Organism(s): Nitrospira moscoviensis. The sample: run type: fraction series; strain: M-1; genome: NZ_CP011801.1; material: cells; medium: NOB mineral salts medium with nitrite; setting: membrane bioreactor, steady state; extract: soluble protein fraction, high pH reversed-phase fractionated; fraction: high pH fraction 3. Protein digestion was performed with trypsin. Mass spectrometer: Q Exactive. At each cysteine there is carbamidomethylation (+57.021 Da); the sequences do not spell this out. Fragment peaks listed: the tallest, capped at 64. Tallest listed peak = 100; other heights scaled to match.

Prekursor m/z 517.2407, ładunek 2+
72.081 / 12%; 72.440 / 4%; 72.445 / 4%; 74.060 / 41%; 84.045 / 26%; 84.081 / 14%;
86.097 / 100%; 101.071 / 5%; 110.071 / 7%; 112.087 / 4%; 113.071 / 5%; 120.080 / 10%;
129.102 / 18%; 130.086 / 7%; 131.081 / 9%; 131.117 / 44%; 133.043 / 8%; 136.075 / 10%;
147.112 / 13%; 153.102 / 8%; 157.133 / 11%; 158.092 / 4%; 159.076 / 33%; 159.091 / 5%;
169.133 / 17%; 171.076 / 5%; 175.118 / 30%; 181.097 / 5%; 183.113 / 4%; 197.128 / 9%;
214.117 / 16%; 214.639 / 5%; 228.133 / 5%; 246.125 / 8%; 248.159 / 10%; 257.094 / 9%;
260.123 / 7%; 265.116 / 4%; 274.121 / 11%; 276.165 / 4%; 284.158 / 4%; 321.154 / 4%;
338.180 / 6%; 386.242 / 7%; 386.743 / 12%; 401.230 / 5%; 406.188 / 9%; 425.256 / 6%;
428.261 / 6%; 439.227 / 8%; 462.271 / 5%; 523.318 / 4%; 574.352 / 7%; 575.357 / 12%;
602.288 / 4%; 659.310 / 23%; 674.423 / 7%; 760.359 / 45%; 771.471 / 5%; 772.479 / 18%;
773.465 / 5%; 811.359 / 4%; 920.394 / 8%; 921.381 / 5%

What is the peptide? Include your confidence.
LCTGYTYR
Match confidence: 99%

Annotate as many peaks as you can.
74.060 -> immonium T | 86.097 -> immonium L/I | 112.087 -> immonium R-NH3 | 133.043 -> immonium C(cam) | 136.075 -> immonium Y | 158.092 -> y1-NH3 | 175.118 -> y1 | 246.125 -> a2 | 274.121 -> b2 | 321.154 -> y2-NH3 | 338.180 -> y2 | 439.227 -> y3 | 602.288 -> y4 | 659.310 -> y5 | 760.359 -> y6 | 920.394 -> y7

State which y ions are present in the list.
y1, y2, y3, y4, y5, y6 and y7.

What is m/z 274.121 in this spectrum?
The peak at m/z 274.121 is assigned to b2, which represents the first 2 residues (LC), charge 1+.